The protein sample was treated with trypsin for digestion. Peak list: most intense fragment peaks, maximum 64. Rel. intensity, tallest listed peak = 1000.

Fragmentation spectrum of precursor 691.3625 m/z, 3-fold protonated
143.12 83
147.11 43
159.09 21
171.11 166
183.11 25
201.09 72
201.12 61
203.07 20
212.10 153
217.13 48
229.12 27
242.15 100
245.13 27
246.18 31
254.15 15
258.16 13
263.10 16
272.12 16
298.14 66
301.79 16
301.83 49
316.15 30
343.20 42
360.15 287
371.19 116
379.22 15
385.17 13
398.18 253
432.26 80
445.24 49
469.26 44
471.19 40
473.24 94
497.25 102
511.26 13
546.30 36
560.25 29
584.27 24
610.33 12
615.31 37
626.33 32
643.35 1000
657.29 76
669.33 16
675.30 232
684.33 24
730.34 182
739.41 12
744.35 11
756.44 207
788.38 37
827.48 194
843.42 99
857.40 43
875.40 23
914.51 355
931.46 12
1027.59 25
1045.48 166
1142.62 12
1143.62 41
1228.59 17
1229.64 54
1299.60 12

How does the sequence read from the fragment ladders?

The precursor's neutral mass is 2071.066 Da, given m/z 691.3625 and charge 3+.

Stepping through the y ions from the C-terminus, beginning from water plus a proton (19.018):
y1 147.11: +128.09 = K
y2 246.18: +99.07 = V
y3 432.26: +186.08 = W
y4 546.30: +114.04 = N
y5 643.35: +97.05 = P
y6 756.44: +113.09 = L/I
y7 827.48: +71.04 = A
y8 914.51: +87.03 = S
y9 1027.59: +113.08 = L/I
y10 1142.62: +115.03 = D
y11 1229.64: +87.02 = S
Spacing between the final y ion and MH+: 842.43 = a gap (residues unknown)

The b series goes from the N-terminus, and its starting value is a proton (1.007):
b2 171.11: +170.10 = perhaps A + V, or G + L/I (order unknown)
b3 242.15: +71.04 = A
b4 371.19: +129.04 = E
b6 615.31: +244.12 = perhaps F + P, or L/I + M (order unknown)
b7 730.34: +115.03 = D
b8 843.42: +113.08 = L/I
b10 1045.48: +202.06 = perhaps A + M, or D + S (order unknown)

That gives <gap 170.10>AE<gap 244.12>DLSDLSALPNWVK; these steps do not settle the rest. L = Leu or Ile.

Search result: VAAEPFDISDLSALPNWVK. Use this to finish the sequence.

170.10 = VA (calculated 170.106)
244.12 = PF (calculated 244.121)
Whole peptide: calculated 2071.063 Da, measured 2071.066.

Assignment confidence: 0.99
Fragment assignments: 143.12 (a2+) | 147.11 (y1+) | 159.09 (imm(W)) | 171.11 (b2+) | 183.11 (internal IS-H2O) | 201.09 (internal AE) | 201.12 (internal IS) | 203.07 (internal SD) | 212.10 (internal PN) | 217.13 (internal PF-CO) | 229.12 (internal DI) | 242.15 (b3+) | 245.13 (internal PF) | 246.18 (y2+) | 263.10 (internal FD) | 272.12 (internal AAE) | 298.14 (internal AEP) | 316.15 (internal DIS) | 343.20 (a4+) | 360.15 (internal PFD) | 371.19 (b4+) | 398.18 (internal PNW) | 432.26 (y3+) | 473.24 (internal PFDI) | 497.25 (internal PNWV) | 546.30 (y4+) | 615.31 (b6+) | 626.33 (y5-NH3+) | 643.35 (y5+) | 675.30 (internal PFDISD) | 730.34 (b7+) | 739.41 (y6-NH3+) | 756.44 (y6+) | 827.48 (y7+) | 843.42 (b8+) | 914.51 (y8+) | 1027.59 (y9+) | 1045.48 (b10+) | 1142.62 (y10+) | 1229.64 (y11+)